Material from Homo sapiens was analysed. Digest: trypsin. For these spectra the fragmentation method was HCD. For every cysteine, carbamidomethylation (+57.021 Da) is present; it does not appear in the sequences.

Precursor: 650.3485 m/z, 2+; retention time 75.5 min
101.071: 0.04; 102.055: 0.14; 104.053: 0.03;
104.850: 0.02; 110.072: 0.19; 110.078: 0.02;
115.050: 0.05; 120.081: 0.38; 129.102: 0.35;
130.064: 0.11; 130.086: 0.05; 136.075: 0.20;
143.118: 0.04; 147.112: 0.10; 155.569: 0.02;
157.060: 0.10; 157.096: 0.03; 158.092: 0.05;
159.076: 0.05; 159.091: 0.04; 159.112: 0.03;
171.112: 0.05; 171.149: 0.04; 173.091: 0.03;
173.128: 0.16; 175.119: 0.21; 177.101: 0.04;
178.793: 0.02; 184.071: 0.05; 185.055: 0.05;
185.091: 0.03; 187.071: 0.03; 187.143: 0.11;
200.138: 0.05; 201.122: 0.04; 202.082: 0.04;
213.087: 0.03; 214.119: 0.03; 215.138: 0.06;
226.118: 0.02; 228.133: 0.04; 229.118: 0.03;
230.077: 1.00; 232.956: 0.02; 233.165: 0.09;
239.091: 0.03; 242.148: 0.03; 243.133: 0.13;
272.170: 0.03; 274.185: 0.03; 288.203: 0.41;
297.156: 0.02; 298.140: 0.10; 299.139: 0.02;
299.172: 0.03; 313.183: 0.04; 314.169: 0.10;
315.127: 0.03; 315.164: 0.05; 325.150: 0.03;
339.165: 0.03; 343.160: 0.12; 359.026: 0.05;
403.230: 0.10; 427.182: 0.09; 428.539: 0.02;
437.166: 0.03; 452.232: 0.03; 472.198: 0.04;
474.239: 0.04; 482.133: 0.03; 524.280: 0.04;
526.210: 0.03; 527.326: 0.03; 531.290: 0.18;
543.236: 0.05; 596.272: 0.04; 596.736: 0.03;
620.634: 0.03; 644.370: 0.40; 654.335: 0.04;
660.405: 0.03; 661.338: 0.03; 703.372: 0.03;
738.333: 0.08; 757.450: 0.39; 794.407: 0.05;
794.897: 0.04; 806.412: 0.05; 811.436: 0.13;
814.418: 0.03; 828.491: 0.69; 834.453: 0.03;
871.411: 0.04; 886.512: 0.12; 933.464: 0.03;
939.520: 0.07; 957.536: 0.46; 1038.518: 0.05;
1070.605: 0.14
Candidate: NN(+0.98)LEALLQDLR
Reliability: 85%
Alternatives: N(+0.98)NLEALLQDLR, probability 10%
Mods: deamidation on N2; Calculated monoisotopic mass: 1298.6830 Da; Matched intensity: 54%; Protein match: Serine/threonine-protein kinase VRK3 (VRK3, Q8IV63); Observed mass: 1298.682 Da; Stretches of unproven order: N1-N2
Identified fragments (first sequence):
| m/z | ion |
|---|---|
| 101.071 | imm(Q) |
| 102.055 | imm(E) |
| 158.092 | y1-NH3 |
| 175.119 | y1 |
| 201.122 | N(+0.98)L-CO internal |
| 202.082 | a2 |
| 215.138 | LE-CO internal |
| 229.118 | N(+0.98)L internal |
| 230.077 | b2 |
| 242.148 | LQ internal |
| 243.133 | LE internal |
| 288.203 | y2 |
| 314.169 | LEA internal |
| 315.164 | a3 |
| 325.150 | b3-H2O |
| 343.160 | b3 |
| 403.230 | y3 |
| 472.198 | b4 |
| 526.210 | b5-NH3 |
| 531.290 | y4 |
| 543.236 | b5 |
| 644.370 | y5 |
| 757.450 | y6 |
| 828.491 | y7 |
| 939.520 | y8-H2O |
| 957.536 | y8 |
| 1070.605 | y9 |